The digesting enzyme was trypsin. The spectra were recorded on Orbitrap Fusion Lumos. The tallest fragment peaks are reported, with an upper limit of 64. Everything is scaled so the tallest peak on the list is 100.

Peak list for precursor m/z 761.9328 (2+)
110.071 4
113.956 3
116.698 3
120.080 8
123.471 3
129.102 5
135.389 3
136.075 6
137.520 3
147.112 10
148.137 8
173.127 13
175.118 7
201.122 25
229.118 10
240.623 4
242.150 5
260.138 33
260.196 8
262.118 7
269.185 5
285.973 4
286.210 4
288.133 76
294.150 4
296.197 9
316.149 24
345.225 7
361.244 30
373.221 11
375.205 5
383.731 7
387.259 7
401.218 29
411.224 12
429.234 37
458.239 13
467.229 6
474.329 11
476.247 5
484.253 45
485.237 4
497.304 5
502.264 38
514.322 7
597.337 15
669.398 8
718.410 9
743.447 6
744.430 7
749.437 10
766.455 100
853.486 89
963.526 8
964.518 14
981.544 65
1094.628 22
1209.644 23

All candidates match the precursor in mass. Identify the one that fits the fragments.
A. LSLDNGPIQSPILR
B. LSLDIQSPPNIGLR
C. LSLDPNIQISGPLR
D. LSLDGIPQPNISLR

B - LSLDIQSPPNIGLR. Matched b and y fragment ions: 5 for A, 11 for B, 5 for C and 5 for D.

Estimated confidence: 0.99
Fragment matches: 766.455 = y7 | 853.486 = y8 | 981.544 = y9 | 429.234 = b4 | 201.122 = b2 | 316.149 = int. SLD | 1209.644 = y11 | 1094.628 = y10 | 964.518 = y9-NH3 | 173.127 = a2 | 411.224 = b4-H2O | 229.118 = int. LD | 296.197 = b3-H2O | 963.526 = y9-H2O | 669.398 = y6 | 175.118 = y1 | 383.731 = y7^2 | 345.225 = y3 | 242.150 = int. IQ | 286.210 = a3